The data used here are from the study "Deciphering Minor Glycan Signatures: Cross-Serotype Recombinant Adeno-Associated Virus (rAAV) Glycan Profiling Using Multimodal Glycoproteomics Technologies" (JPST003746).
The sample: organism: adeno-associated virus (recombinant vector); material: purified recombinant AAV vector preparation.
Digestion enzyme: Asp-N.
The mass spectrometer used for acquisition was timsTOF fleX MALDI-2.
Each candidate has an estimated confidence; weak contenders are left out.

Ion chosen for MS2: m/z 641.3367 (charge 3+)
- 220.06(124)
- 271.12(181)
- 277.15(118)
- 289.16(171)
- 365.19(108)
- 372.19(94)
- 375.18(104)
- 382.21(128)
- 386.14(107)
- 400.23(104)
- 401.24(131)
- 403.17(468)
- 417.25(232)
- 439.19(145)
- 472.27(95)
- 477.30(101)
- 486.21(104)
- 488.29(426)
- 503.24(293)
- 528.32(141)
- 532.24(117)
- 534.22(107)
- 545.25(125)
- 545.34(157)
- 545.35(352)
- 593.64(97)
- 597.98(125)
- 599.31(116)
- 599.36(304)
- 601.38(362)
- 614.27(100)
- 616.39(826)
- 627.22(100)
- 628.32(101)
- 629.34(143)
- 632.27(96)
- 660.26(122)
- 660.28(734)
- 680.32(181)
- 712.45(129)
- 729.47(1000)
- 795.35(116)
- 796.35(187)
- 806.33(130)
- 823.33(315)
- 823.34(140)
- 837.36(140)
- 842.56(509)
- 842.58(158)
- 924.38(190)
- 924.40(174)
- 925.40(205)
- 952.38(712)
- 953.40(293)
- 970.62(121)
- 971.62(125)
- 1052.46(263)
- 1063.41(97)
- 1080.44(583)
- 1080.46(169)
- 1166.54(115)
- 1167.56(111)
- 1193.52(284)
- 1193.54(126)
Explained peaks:
| m/z | ion |
|---|---|
| 417.25 | y3 +NRK |
| 545.35 | y4 +K |
| 616.39 | y5 +A |
| 729.47 | y6 +I |
| 842.56 | y7 +L |
| 970.62 | y8 +Q |
| 660.28 | b5 |
| 823.34 | b6 +Y |
| 952.38 | b7 +E |
| 1080.44 | b8 +Q |
| 1193.52 | b9 +L |
| 400.23 | y3-NH3 |
| 528.32 | y4-NH3 |
| 599.36 | y5-NH3 |
| 712.45 | y6-NH3 |
| 477.30 | y8-NH3^2 |
| 1063.41 | b8-NH3 |
| 680.32 | b11-H2O^2 |
| 375.18 | a3 |
| 795.35 | a6 |
| 924.38 | a7 |
| 545.25 | int(MRQE) |
| 971.62 | y8 isotope |
Likeliest peptide: DMRQEYEQLIAKNRK (prob. 99%)
Monoisotopic mass: 1920.9840 Da | Intensity explained: 51% | Precursor neutral mass: 1920.988 Da | Order not fixed by the main ion series: D1-E5, N13-K15